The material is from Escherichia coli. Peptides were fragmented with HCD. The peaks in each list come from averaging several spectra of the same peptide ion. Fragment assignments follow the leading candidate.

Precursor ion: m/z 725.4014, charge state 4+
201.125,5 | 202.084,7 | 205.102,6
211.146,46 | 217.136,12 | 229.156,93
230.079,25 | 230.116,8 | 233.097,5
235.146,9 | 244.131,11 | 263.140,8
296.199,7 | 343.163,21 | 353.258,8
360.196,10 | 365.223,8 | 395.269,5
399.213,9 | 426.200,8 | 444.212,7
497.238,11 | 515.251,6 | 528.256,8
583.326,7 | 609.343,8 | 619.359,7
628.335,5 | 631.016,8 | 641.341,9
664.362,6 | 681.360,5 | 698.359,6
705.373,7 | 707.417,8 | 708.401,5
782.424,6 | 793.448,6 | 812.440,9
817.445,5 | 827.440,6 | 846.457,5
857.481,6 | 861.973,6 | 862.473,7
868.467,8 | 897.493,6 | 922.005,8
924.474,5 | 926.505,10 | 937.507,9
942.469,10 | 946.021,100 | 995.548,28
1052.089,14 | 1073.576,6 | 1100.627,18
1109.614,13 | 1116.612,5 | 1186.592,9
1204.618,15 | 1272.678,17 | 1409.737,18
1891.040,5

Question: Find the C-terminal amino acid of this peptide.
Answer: Arginine, written R.

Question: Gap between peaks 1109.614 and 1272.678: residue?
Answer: The difference is 163.064, which corresponds to tyrosine (Y), residue mass 163.063.

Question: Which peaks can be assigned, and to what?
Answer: 399.213 [y3], 528.256 [y4], 641.341 [y5], 868.467 [y7], 1109.614 [y9], 1272.678 [y10], 1409.737 [y11], 705.373 [y11^2+], 812.440 [y13^2+], 861.973 [y14^2+], 897.493 [y15^2+], 1891.040 [y16], 946.021 [y16^2+], 631.016 [y16^3+], 995.548 [y17^2+], 1052.089 [y18^2+], 1100.627 [y19^2+], 230.079 [b2], 343.163 [b3], 444.212 [b4], 515.251 [b5], 628.335 [b6], 937.507 [y16-NH3^2+], 426.200 [b4-H2O], 497.238 [b5-H2O], 681.360 [b7-H2O], 202.084 [a2], 201.125 [internal VT], 211.146 [internal PL], 395.269 [internal IAPL], 619.359 [internal PAVTLH], 862.473 [y14^2+ isotope]

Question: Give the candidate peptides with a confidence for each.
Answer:
- NDLTAIAPLVPAVTLHYLQNLLEHSR	0.99

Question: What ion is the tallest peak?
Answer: Assignment for m/z 946.021: y16^2+, i.e. the last 16 residues (PAVTLHYLQNLLEHSR), charge 2+.

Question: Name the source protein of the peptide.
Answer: [Citrate [pro-3S]-lyase] ligase (citC, P77390), residues 316 to 341.

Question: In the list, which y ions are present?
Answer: y3, y4, y5, y7, y9, y10, y11, y13, y14, y15, y16, y17, y18 and y19.